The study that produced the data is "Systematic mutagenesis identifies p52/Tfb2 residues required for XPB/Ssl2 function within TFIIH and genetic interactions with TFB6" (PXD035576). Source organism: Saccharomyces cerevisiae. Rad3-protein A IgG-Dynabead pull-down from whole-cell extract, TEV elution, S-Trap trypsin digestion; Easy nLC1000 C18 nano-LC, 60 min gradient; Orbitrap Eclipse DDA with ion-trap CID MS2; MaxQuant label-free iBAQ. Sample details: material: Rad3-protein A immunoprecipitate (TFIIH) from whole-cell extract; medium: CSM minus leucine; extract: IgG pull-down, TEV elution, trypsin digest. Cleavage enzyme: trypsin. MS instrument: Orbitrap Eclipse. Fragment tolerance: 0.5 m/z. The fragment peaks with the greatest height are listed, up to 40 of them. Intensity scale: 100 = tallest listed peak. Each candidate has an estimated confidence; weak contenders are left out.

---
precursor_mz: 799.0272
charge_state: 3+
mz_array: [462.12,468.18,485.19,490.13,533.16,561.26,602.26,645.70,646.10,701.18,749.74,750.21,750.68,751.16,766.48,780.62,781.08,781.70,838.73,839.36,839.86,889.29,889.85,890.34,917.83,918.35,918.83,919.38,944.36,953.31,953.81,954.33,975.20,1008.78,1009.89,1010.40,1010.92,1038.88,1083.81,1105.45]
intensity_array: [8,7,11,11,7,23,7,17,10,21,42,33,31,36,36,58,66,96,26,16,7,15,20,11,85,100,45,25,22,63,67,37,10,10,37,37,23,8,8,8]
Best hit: MGGMLAGTTESPGEYFYQDGKR, 0.90
Modifications: none
Error: -0.9 ppm
Explained intensity: 29%
Cleavages seen: 6 of 21
Neutral mass: 2394.060 Da
Cleavage: one end was not made by the enzyme
Order taken from the database: M1-M4, T9-F16, Y17-R22
Identified fragments: 766.48 y6 | 838.73 y14++ | 889.85 y15++ | 918.35 y16++ | 953.81 y17++ | 1009.89 y18++ | 490.13 b5 | 561.26 b6 | 701.18 b8-H2O | 533.16 a6